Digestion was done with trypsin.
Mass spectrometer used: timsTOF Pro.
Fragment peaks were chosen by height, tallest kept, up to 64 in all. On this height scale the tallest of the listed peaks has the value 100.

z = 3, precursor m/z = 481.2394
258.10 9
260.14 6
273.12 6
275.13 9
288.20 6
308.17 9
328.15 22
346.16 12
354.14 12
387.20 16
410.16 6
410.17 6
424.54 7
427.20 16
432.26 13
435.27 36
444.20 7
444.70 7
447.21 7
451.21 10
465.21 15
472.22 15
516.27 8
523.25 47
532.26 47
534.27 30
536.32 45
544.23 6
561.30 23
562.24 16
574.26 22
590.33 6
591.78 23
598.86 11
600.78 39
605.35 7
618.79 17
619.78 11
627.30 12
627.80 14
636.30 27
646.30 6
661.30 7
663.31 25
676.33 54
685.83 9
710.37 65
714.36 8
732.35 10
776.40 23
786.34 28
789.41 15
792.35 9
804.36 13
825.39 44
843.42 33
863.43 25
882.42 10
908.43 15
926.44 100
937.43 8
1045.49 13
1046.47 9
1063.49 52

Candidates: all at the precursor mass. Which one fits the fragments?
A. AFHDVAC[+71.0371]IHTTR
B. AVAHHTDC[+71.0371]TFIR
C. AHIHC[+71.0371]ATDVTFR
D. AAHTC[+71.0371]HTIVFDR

AVAHHTDC[+71.0371]TFIR, candidate B.

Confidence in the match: near certain
Identified fragments: 275.13 = internal HH | 288.20 = y2 | 308.17 = internal VAH | 346.16 = internal AHH | 424.54 = y10+++ | 435.27 = y3 | 444.70 = b8-H2O++ | 447.21 = internal AHHT | 516.27 = b5 | 523.25 = y8-H2O++ | 532.26 = y8++ | 536.32 = y4 | 591.78 = y9-H2O++ | 600.78 = y9++ | 627.30 = y10-H2O++ | 627.80 = y10-NH3++ | 636.30 = y10++ | 685.83 = y11++ | 710.37 = y5 | 732.35 = b7 | 825.39 = y6 | 908.43 = y7-H2O | 926.44 = y7 | 1045.49 = y8-H2O | 1046.47 = y8-NH3 | 1063.49 = y8